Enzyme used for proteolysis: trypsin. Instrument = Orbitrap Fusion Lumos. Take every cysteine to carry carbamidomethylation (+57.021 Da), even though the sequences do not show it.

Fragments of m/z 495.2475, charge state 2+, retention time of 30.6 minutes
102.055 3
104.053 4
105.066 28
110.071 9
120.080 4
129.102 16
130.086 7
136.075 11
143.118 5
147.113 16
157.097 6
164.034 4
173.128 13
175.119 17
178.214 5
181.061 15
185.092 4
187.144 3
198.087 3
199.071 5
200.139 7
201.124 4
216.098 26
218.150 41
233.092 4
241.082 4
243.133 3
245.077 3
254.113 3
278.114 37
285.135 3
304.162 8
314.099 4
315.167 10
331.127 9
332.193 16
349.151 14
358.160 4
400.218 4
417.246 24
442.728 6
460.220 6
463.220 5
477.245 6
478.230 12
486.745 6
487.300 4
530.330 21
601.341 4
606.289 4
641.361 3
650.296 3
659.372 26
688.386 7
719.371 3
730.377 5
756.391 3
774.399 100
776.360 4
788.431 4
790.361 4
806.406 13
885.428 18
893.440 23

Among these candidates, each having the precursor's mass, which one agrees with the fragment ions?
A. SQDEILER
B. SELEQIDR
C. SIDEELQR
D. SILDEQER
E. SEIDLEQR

It's A: SQDEILER. A count of matched b and y ions gives 8 for A, 1 for B, 2 for C, 3 for D and 1 for E.

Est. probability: 99%
Ions assigned: 774.399 [y(6)]; 659.372 [y(5)]; 216.098 [b(2)]; 417.246 [y(3)]; 530.330 [y(4)]; 885.428 [y(7)-NH3]; 175.119 [y(1)]; 331.127 [b(3)]; 304.162 [y(2)]; 442.728 [y(7)-H2O++]; 199.071 [b(2)-NH3]; 400.218 [y(3)-NH3]; 358.160 [internal DEI]; 314.099 [b(3)-NH3]; 102.055 [Imm-E]; 641.361 [y(5)-H2O]; 198.087 [b(2)-H2O]; 245.077 [internal DE]; 243.133 [internal EI]; 756.391 [y(6)-H2O]